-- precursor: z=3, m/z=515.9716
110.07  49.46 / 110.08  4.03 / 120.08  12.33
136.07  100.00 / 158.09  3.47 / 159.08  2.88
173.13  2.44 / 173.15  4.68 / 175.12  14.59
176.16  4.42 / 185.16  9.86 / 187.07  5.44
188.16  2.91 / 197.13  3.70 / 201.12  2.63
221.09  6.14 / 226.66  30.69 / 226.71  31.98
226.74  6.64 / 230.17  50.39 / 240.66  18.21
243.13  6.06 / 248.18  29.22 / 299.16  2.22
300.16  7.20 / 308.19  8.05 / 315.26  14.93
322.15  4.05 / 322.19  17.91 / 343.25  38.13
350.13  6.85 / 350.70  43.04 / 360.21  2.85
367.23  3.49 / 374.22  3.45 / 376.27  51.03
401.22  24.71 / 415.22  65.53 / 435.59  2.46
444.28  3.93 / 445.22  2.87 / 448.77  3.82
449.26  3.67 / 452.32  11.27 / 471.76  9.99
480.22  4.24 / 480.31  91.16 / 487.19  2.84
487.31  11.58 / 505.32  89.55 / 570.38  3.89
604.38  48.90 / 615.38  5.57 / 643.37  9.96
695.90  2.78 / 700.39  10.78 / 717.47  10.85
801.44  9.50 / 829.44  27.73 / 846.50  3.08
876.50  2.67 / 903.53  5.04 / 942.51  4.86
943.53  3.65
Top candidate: [TMT6plex]-LHYGELVEK[TMT6plex]
Certainty: near certain
Modifications: a TMT 6/10/11-plex tag on the N-terminus and a TMT 6/10/11-plex tag on K9
Elemental formula: C66[13C]8H118N14[15N]2O19
Error: -2.5 ppm
Cleavages seen: 8 of 8
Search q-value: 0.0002
Residues the ladder does not order: none
Fragment ions: 136.07 (immonium Y), 480.31 (b2+), 505.32 (y2+), 415.22 (b5++), 376.27 (y1+), 230.17 (cleaved tag), 110.07 (immonium H), 604.38 (y3+), 350.70 (b4++), 343.25 (b1+), 829.44 (b5+), 240.66 (b2++), 322.19 (b3++), 315.26 (a1+), 487.31 (y2-H2O+), 452.32 (a2+), 717.47 (y4+), 700.39 (b4+), 471.76 (b6++), 643.37 (b3+), 801.44 (a5+), 300.16 (int. GEL), 350.13 (int. YGE), 221.09 (int. YG), 243.13 (int. EL), 615.38 (a3+), 187.07 (int. GE), 903.53 (y6+), 942.51 (b6+), 943.53 (b6+ 13C), 159.08 (int. GE-CO), 487.19 (int. HYGE)

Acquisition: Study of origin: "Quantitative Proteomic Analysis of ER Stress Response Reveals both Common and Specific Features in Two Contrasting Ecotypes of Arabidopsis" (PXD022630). This one is from Arabidopsis thaliana. The sample: material: whole seedlings. Digestion: trypsin. Instrument and fragmentation method: Q Exactive, HCD.